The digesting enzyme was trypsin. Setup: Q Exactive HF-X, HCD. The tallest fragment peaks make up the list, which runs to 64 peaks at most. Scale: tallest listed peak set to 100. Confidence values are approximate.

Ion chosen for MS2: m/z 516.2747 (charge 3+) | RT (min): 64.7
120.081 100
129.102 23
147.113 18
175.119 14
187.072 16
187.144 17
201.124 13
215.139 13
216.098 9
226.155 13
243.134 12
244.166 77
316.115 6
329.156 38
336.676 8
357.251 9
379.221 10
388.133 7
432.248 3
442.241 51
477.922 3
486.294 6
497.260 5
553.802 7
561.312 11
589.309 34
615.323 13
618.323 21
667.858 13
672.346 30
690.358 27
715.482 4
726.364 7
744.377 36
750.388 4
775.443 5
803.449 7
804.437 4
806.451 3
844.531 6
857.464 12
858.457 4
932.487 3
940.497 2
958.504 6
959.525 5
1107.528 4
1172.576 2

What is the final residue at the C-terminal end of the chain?
The residue is lysine (K).

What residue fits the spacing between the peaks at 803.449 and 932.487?
Spacing 129.038 -> glutamate (E), residue mass 129.043.

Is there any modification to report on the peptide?
No, none to report.

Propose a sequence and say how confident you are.
- RGDIFTLEEELPK (confident)

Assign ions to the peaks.
120.08 Imm-F | 129.10 y1-18 | 147.11 y1 | 187.14 internal-TL-28 | 215.14 internal-TL | 226.16 y2-18 | 243.13 internal-LE | 244.17 y2 | 329.16 b3 | 336.68 b6-18^2 | 357.25 y3 | 388.13 internal-EEE | 442.24 b4 | 486.29 y4 | 561.31 a5 | 589.31 b5 | 672.35 b6-18 | 690.36 b6 | 726.36 y6-18 | 744.38 y6 | 775.44 a7 | 803.45 b7 | 857.46 y7 | 932.49 b8 | 940.50 y8-18 | 958.50 y8 | 1172.58 b10-18

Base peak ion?
m/z 120.081: Imm-F, the immonium ion of phenylalanine.

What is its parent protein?
Lysine-specific demethylase 4B (Kdm4b, Q91VY5), residues 1008 to 1020.

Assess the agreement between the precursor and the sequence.
A theoretical m/z of 516.2752 puts the error at -1.0 ppm.

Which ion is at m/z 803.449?
The ion b7 accounts for m/z 803.449: the first 7 residues (RGDIFTL), charge 1+.